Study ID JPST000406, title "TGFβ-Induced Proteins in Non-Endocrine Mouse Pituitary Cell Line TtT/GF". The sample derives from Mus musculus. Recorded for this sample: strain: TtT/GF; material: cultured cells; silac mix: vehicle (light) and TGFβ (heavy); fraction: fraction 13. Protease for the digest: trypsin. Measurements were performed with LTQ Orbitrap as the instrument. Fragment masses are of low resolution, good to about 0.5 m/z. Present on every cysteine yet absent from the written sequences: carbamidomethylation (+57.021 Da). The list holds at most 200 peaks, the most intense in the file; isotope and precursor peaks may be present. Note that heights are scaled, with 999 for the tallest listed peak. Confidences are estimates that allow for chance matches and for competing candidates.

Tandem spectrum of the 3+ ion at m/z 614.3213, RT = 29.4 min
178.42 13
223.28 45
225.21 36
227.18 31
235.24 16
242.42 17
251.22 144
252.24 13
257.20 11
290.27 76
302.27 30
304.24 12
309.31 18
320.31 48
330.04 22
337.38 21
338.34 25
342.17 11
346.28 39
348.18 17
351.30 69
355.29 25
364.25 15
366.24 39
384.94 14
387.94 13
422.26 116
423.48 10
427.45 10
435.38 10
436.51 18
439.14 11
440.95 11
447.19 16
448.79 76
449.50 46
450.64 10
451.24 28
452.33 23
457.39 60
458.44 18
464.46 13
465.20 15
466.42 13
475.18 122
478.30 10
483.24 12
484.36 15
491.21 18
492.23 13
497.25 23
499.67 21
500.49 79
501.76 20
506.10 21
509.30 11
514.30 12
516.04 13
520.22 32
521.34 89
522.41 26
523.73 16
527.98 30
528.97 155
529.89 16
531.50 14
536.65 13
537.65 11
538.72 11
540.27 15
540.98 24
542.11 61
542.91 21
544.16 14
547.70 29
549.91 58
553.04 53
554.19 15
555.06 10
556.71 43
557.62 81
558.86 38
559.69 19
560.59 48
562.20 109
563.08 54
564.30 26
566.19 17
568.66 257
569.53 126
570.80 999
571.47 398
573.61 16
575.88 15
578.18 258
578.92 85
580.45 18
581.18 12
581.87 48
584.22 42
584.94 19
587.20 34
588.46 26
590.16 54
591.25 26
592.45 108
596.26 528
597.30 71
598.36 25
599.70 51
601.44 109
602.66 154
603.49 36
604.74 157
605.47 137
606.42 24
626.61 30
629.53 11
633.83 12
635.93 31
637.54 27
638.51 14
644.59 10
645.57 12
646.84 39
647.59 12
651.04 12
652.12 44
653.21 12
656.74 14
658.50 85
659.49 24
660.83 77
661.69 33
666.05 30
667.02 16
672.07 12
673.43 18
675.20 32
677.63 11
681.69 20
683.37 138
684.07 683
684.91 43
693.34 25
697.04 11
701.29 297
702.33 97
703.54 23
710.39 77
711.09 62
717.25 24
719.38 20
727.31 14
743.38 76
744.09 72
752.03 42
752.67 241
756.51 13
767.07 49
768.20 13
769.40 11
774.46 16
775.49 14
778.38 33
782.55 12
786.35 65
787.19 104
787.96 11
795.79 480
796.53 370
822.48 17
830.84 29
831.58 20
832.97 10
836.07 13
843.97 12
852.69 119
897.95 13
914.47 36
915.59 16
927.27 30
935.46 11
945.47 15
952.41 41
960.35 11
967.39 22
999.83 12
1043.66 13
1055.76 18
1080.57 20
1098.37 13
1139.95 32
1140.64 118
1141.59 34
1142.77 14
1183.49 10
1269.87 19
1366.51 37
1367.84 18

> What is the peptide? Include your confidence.
HLSHPEPEQQHVIQR(+6.02)
Probability correct: 0.99

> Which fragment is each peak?
b2 251.22, y3 422.26, b4 475.18, y4 521.34, y14 3+ 568.66, y9 2+ 570.80, b10 2+ 592.45, y5 658.50, y5 M+1 659.49, b11 2+ 660.83, b6-H2O 683.37, y11 2+ 684.07, b6 701.29, b6 M+1 702.33, b12 2+ 710.39, y12 2+ 752.67, y13 2+ 795.79, y14 2+ 852.69, y7 914.47, y7 M+1 915.59, y9 1140.64, y9 M+1 1141.59

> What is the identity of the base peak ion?
m/z 570.80 is due to y9 2+, that is, the last 9 residues (PEQQHVIQR), charge 2+.

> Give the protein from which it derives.
Apoptotic chromatin condensation inducer in the nucleus (Acin1, Q9JIX8), residues 708 to 722.

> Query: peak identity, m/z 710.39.
m/z 710.39 = b12 2+; the first 12 residues (HLSHPEPEQQHV), charge 2+.